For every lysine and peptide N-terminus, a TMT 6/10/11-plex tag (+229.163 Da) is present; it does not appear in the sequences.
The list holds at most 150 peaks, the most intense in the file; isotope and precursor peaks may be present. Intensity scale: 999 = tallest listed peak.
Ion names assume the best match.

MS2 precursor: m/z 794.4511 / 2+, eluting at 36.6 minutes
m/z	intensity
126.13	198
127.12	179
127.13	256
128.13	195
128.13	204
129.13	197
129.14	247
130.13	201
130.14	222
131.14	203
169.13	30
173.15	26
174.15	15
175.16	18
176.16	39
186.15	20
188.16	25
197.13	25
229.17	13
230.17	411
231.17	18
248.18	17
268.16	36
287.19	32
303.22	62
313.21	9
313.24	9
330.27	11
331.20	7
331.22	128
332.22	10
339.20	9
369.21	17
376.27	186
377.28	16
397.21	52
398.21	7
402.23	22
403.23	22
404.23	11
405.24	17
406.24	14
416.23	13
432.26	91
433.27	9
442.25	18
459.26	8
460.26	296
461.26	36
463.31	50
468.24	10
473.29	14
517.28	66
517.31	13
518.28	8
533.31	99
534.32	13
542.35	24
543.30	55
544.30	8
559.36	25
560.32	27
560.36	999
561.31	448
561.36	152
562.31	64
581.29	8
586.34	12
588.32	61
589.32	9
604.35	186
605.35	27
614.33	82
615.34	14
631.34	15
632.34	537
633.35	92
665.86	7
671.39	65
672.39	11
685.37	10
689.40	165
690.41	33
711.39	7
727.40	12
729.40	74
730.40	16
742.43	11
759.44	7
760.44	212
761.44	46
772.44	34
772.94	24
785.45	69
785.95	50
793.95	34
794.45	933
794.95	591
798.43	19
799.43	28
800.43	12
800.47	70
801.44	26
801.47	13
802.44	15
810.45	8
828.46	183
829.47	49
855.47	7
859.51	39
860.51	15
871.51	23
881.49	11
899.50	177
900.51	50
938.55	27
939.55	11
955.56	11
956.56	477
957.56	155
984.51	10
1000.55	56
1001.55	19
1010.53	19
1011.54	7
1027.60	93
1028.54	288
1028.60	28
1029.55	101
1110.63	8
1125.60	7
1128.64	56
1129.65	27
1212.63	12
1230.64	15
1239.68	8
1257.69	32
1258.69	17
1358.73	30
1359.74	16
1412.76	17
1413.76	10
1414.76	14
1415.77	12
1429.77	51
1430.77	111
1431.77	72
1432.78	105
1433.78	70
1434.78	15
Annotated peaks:
ion	m/z
y1	376.27
y2	463.31
y3	560.36
y4	689.40
y5	760.44
y6	859.51
y7	956.56
y8	1027.60
y9	1128.64
y10	1257.69
b1	331.22
b2	460.26
b3	561.31
b4	632.34
b5	729.40
b6	828.46
b7	899.50
b8	1028.54
b9	1125.60
b10	1212.63
y3-H2O	542.35
y4-H2O	671.39
y5-H2O	742.43
y7-H2O	938.55
y9-H2O	1110.63
y10-H2O	1239.68
b2-H2O	442.25
b3-H2O	543.30
b4-H2O	614.33
b5-H2O	711.39
b6-H2O	810.45
b7-H2O	881.49
b8-H2O	1010.53
a1	303.22
a2	432.26
a3	533.31
a4	604.35
a6	800.47
a7	871.51
a8	1000.55
precursor-H2O(2+)	785.45
precursor(2+)	794.45
int(PV-CO)	169.13
int(PV)	197.13
int(APV)	268.16
int(APVA)	339.20
int(TAPV)	369.21
int(PVAE)	397.21
int(PVAEPS)	581.29
whole tag	230.17
reporter	126.13
reporter	127.12
reporter	127.13
reporter	128.13
reporter	128.13
reporter	129.13
reporter	129.14
reporter	130.13
reporter	130.14
reporter	131.14
whole tag 13C	231.17
b1 13C	332.22
y1 13C	377.28
int(PVAE) 13C	398.21
a2 13C	433.27
b2 13C	461.26
a3 13C	534.32
b3-H2O 13C	544.30
y3 13C	561.36
b3 13C	562.31
a4 13C	605.35
b4-H2O 13C	615.34
b4 13C	633.35
y4-H2O 13C	672.39
y4 13C	690.41
b5 13C	730.40
y5 13C	761.44
precursor-H2O(2+) 13C	785.95
precursor(2+) 13C	794.95
a6 13C	801.47
b6 13C	829.47
y6 13C	860.51
b7 13C	900.51
y7-H2O 13C	939.55
y7 13C	957.56
a8 13C	1001.55
b8-H2O 13C	1011.54
y8 13C	1028.60
b8 13C	1029.55
y9 13C	1129.65
y10 13C	1258.69
Interpretation: TETAPVAEPSK
ID confidence: 99%
Mods: only the fixed ones
Formula: C64[13C]8H120N14[15N]2O23
Precursor mass error: -2.8 ppm
Share of listed intensity explained: 88%
Bond coverage: 10 of 10
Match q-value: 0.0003
Stretches of unproven order: none

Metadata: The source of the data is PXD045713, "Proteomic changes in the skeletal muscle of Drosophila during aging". The sample originates from Drosophila melanogaster. The sample: run type: fraction series; strain: w1118; material: thorax (skeletal muscle), male; mixed conditions: age 1 week and 8 weeks; fraction: 3. Enzyme used for proteolysis: trypsin. The spectra come from Orbitrap Fusion, and fragmentation was by HCD.